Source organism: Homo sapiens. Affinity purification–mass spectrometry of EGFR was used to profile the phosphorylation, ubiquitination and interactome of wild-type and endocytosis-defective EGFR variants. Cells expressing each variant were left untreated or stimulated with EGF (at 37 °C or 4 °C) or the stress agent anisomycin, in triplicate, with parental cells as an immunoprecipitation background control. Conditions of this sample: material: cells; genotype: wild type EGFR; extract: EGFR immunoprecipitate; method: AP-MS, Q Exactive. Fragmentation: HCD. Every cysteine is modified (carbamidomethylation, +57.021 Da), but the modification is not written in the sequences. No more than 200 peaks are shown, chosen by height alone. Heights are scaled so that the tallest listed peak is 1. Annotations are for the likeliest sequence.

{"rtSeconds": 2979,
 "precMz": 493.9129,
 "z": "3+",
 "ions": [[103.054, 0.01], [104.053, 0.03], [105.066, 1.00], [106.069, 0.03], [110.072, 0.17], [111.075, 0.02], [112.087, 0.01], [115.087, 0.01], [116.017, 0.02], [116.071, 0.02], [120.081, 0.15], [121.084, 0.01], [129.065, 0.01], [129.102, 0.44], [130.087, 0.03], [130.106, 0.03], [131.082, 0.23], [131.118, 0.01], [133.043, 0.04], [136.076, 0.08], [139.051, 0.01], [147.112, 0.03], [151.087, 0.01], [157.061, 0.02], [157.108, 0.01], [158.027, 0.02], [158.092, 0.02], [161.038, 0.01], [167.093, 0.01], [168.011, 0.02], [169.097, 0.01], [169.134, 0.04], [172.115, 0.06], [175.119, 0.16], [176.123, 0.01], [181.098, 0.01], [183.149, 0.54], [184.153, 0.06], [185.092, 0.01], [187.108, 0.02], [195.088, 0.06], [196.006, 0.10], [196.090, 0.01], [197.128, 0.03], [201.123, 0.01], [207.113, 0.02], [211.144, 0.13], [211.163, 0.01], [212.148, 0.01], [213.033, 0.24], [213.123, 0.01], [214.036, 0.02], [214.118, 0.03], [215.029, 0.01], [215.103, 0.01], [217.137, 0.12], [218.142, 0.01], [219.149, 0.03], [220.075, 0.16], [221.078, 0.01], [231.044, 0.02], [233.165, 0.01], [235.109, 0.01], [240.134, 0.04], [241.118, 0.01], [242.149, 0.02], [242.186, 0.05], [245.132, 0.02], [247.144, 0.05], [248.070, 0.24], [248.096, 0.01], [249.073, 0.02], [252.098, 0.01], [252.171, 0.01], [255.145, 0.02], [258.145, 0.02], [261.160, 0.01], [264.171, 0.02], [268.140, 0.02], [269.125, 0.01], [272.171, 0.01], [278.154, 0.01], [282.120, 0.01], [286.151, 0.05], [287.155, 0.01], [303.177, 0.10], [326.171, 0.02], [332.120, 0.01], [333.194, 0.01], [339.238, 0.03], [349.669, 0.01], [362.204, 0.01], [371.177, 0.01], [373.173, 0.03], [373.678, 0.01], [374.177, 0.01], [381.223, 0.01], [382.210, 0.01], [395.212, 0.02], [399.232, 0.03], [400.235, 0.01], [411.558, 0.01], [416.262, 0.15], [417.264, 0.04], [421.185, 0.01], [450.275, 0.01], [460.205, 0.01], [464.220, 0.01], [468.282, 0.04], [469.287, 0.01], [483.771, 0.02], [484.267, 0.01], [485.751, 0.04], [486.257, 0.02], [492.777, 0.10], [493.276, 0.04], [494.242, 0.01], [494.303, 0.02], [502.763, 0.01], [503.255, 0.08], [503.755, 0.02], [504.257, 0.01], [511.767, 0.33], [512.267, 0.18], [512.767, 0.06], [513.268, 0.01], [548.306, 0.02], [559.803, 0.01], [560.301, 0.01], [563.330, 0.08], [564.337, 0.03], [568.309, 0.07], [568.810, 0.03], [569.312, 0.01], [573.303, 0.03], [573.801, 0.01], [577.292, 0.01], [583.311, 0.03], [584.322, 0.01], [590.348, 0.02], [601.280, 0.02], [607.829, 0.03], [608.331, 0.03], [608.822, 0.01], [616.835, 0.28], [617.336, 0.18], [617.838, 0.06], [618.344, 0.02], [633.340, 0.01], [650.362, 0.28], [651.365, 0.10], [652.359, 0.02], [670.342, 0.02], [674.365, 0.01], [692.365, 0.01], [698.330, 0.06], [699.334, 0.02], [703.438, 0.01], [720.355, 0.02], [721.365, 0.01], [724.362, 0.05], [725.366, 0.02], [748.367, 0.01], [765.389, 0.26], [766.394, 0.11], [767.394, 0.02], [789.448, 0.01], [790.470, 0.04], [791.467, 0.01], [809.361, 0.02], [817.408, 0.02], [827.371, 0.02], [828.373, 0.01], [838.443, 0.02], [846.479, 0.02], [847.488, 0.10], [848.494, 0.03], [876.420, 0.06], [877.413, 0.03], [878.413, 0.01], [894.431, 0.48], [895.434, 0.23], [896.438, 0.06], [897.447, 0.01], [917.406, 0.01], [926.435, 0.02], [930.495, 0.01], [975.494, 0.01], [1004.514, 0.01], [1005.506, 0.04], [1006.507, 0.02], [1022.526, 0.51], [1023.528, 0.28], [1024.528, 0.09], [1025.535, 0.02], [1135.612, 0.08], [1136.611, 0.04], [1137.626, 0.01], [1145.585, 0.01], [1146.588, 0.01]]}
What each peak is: y1+ +R 175.119; y2+ +Q 303.177; y3+ +L 416.262; y4+ +F 563.330; y5+ +S 650.362; y6+ +D 765.389; y7+ +E 894.431; y8+ +K 1022.526; y8++ 511.767; y9+ +I 1135.612; y9++ 568.309; y10++ +P 616.835; y10+++ 411.558; b2+ +SC 248.070; b8+ 917.406; y1-H2O+ 157.108; y1-NH3+ 158.092; y2-NH3+ 286.151; y3-NH3+ 399.232; y5-NH3+ 633.340; y6-NH3+ 748.367; y7-H2O+ 876.420; y7-NH3+ 877.413; y8-H2O+ 1004.514; y8-NH3+ 1005.506; y8-H2O++ 502.763; y8-NH3++ 503.255; y10-H2O++ 607.829; a2+ 220.075; internal PI-CO 183.149; internal SF-CO 207.113; internal PI 211.144; internal FL-CO 233.165; internal SF 235.109; internal KE-H2O 240.134; internal LQ 242.149; internal IK 242.186; internal KE 258.145; internal FL 261.160; internal PIK 339.238; internal CPI 371.177; internal KED 373.173; internal KEDS 460.205; internal PIKE 468.282; internal IKED 486.257; internal PIKED 583.311; internal PIKEDS 670.342; imm(R-NH3) 112.087; imm(F) 120.081; imm(C(cam)) 133.043; imm(F) M+1 121.084; y1+ M+1 176.123; internal PI-CO M+1 184.153; internal PI M+1 212.148; a2+ M+1 221.078; b2+ M+1 249.073; y2-NH3+ M+1 287.155; internal KED M+1 374.177; y3-NH3+ M+1 400.235; y3+ M+1 417.264; internal PIKE M+1 469.287; y8-NH3++ M+1 503.755; y8-NH3++ M+2 504.257; y8++ M+1 512.267; y8++ M+2 512.767; y8++ M+3 513.268; y4+ M+1 564.337; y9++ M+1 568.810; y9++ M+2 569.312; y10-H2O++ M+1 608.331; y10++ M+1 617.336; y10++ M+2 617.838; y10++ M+3 618.344; y5+ M+1 651.365; y6+ M+1 766.394; y6+ M+2 767.394; y7-NH3+ M+1 878.413; y7+ M+1 895.434; y7+ M+2 896.438; y7+ M+3 897.447; y8-NH3+ M+1 1006.507; y8+ M+1 1023.528; y8+ M+2 1024.528; y8+ M+3 1025.535; y9+ M+1 1136.611
Interpretation: SCPIKEDSFLQR
Match confidence: 99%
Chemical formula: C63H102N18O21S; Backbone bonds with an ion: 10 of 11; Protein match: Epidermal growth factor receptor (EGFR, P00533); Taxon: Homo sapiens; Observed mass: 1478.717 Da